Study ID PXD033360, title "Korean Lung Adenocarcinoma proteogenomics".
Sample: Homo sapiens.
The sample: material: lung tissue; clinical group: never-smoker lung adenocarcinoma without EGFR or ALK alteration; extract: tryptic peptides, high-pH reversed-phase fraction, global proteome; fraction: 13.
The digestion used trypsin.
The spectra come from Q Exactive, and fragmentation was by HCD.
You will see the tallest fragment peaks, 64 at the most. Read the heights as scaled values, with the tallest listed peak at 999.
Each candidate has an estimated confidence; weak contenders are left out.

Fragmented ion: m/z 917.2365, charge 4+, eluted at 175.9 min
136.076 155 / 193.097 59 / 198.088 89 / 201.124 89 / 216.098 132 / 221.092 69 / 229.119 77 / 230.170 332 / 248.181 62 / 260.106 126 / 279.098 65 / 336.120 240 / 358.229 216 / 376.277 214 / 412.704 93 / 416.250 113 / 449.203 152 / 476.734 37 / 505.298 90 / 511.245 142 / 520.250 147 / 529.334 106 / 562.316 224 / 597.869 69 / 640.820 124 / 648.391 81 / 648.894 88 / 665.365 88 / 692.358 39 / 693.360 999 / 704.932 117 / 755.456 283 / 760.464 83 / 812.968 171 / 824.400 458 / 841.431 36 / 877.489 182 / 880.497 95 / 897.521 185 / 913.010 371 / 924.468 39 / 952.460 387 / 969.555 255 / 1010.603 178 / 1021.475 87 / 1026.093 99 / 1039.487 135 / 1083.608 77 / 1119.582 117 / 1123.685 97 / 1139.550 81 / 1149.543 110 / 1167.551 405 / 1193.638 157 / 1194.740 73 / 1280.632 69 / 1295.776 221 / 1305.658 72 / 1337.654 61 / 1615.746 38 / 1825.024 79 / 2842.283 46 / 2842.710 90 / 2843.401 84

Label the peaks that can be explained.
y1 at 376.277, y4 at 760.464, y5 at 897.521, y6 at 1010.603, y7 at 1123.685, y8 at 1194.740, y8 2+ at 597.869, y9 at 1295.776, y9 2+ at 648.391, y10 2+ at 704.932, y11 2+ at 755.456, y12 2+ at 812.968, y13 2+ at 877.489, y14 at 1825.024, y14 2+ at 913.010, y15 2+ at 969.555, y16 2+ at 1026.093, y17 2+ at 1083.608, y19 2+ at 1193.638, b1 at 358.229, b2 at 505.298, b3 at 562.316, b4 at 693.360, b5 at 824.400, b6 at 952.460, b7 at 1039.487, b8 at 1167.551, b9 at 1280.632, b10 at 1337.654, b12 at 1615.746, y5-NH3 at 880.497, b7-H2O at 1021.475, b8-H2O at 1149.543, a4 at 665.365, a6 at 924.468, a8 at 1139.550, internal GY-CO at 193.097, internal QS-H2O at 198.088, internal DI-CO at 201.124, internal QS at 216.098, internal GY at 221.092, internal DI at 229.119, internal MQ at 260.106, internal YD at 279.098, internal GYD at 336.120, internal IGYD at 449.203, Imm-Y at 136.076, tag ion at 230.170, y9 2+ M+1 at 648.894

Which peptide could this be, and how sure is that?
[+229.1629]-QFGMMQSQIGYDILAEDTITALLHNNRK[+229.1629]
Reliability: 99%

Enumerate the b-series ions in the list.
b1, b2, b3, b4, b5, b6, b7, b8, b9, b10 and b12.

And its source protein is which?
Inositol 1,4,5-trisphosphate-gated calcium channel ITPR3 (ITPR3, Q14573), residues 577 to 604.

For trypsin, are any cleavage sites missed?
1 missed: after R27.